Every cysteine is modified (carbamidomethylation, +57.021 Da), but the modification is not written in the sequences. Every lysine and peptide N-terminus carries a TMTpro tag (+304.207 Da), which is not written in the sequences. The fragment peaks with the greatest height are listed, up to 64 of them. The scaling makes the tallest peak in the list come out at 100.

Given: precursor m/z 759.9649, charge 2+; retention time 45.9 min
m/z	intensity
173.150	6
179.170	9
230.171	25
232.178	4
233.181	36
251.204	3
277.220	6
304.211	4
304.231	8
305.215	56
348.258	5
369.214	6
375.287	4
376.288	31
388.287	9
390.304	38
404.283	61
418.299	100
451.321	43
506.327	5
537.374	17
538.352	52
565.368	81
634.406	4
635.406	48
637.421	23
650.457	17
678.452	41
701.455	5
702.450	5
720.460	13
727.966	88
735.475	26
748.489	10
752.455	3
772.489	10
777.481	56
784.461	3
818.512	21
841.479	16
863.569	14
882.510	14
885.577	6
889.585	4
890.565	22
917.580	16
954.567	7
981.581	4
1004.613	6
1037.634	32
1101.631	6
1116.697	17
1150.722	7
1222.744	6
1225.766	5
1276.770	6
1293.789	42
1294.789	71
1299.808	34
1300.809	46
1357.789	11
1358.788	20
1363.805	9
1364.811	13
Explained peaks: 451.321 is y1 +K, 538.352 is y2 +S, 637.421 is y3 +V, 784.461 is y4 +M[Oxidation], 841.479 is y5 +G, 954.567 is y6 +I, 1101.631 is y7 +F, 418.299 is b1 +L, 565.368 is b2 +F, 678.452 is b3 +I, 735.475 is b4 +G, 882.510 is b5 +M[Oxidation], 981.581 is b6 +V, 720.460 is y4-CH4SO, 777.481 is y5-CH4SO, 890.565 is y6-CH4SO, 1037.634 is y7-CH4SO, 818.512 is b5-CH4SO, 917.580 is b6-CH4SO, 1004.613 is b7-CH4SO, 390.304 is a1, 537.374 is a2, 650.457 is a3, 727.966 is precursor-CH4SO++, 305.215 is tag ion
Interpretation: LFIGM[Oxidation]VSK - near certain, 99%
Mods: oxidation on M5; Matched intensity: 56%; Protein match: CUGBP Elav-like family member 2 (CELF2, O95319); Neutral mass: 1517.915 Da; Residues the ladder does not order: none

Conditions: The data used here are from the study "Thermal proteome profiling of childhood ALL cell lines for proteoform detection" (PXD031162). Species: Homo sapiens. The sample: material: cells; health: childhood B cell precursor acute lymphoblastic leukemia; extract: soluble protein after heat treatment; fraction: 56. Enzymatic digestion was performed using trypsin. Run on Q Exactive HF, fragmented with HCD.